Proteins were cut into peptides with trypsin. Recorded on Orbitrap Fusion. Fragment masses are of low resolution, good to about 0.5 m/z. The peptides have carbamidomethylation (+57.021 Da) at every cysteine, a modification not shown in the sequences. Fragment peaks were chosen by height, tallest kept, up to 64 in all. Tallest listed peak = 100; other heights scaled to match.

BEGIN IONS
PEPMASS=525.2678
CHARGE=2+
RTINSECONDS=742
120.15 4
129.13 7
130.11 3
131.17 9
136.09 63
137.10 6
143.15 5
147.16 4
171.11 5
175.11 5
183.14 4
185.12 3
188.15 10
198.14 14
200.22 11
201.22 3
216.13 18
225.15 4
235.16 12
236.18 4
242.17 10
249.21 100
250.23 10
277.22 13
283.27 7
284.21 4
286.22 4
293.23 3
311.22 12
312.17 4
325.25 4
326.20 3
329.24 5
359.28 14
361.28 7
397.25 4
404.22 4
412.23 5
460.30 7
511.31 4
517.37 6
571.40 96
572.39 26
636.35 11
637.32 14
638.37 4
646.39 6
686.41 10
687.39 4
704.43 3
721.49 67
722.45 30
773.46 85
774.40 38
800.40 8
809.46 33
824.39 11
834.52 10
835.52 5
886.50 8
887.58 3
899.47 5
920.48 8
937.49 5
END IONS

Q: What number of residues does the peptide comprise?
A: A total of 9 residues.

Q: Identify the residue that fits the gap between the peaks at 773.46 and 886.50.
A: The gap is 113.04, which matches leucine or isoleucine (L/I), residue mass 113.08.

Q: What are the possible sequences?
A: YISDPDLAR [secure, 99%]

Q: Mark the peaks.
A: 175.11 is y1; 359.28 is y3; 571.40 is y5; 286.22 is y5^2+; 686.41 is y6; 773.46 is y7; 886.50 is y8; 277.22 is b2; 249.21 is a2; 572.39 is y5 isotope; 687.39 is y6 isotope; 774.40 is y7 isotope; 887.58 is y8 isotope

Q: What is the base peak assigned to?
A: The signal at m/z 249.21 corresponds to a2, namely the first 2 residues (YI), charge 1+, minus CO.

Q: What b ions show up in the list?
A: b2.

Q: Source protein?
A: CxxC-x17-CxxC domain-containing protein (Nmar_1492, A9A4T4), residues 291 to 299.